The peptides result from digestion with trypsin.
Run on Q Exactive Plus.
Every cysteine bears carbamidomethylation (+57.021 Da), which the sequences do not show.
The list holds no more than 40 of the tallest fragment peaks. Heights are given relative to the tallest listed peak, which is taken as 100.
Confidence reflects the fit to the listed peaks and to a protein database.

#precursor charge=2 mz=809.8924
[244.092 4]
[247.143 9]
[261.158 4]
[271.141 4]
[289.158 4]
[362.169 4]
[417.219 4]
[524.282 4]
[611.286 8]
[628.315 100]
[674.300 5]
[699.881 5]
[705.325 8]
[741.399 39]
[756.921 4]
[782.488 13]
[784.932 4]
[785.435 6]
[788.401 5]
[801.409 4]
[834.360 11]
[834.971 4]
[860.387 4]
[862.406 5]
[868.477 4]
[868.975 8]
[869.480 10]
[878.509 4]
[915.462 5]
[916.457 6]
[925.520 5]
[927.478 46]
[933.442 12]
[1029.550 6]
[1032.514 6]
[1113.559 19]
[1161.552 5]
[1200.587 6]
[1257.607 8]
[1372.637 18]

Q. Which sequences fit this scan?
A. FVDGSWWLPNQNR
P(correct): 0.99

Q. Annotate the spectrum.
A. [(289.158, "y2"), (417.219, "y3"), (628.315, "y5"), (741.399, "y6"), (927.478, "y7"), (1113.559, "y8"), (1200.587, "y9"), (1257.607, "y10"), (1372.637, "y11"), (247.143, "b2"), (362.169, "b3"), (611.286, "y5-NH3")]